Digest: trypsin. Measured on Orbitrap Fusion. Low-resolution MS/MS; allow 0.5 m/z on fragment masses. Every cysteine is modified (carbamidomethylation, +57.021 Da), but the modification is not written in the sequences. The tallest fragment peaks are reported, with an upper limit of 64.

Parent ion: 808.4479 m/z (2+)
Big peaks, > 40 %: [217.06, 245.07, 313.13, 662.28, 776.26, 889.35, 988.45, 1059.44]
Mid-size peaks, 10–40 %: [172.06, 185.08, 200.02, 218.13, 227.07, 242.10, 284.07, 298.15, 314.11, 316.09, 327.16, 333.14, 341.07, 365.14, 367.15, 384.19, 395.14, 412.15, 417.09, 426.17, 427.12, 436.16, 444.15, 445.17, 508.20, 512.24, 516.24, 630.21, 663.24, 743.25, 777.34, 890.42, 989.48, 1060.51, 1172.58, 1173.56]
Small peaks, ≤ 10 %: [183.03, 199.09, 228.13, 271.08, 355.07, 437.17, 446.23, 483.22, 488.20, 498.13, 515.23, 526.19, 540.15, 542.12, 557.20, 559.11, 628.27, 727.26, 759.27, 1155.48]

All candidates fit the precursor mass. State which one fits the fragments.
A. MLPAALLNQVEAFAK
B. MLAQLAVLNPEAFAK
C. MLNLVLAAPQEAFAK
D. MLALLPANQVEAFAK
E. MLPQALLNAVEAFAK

B fits best.

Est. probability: 99%
What each peak is: 200.02 y2-18, 217.06 a2, 227.07 b2-18, 245.07 b2, 298.15 b3-18, 316.09 b3, 365.14 y3, 426.17 b4-18, 427.12 b4-17, 436.16 y4, 437.17 y4 M+1, 444.15 b4, 445.17 y8(2+), 540.15 b5-17, 557.20 b5, 628.27 b6, 662.28 y6, 663.24 y6 M+1, 727.26 b7, 759.27 y7-17, 776.26 y7, 777.34 y7 M+1, 889.35 y8, 890.42 y8 M+1, 988.45 y9, 989.48 y9 M+1, 1059.44 y10, 1060.51 y10 M+1, 1172.58 y11, 1173.56 y11 M+1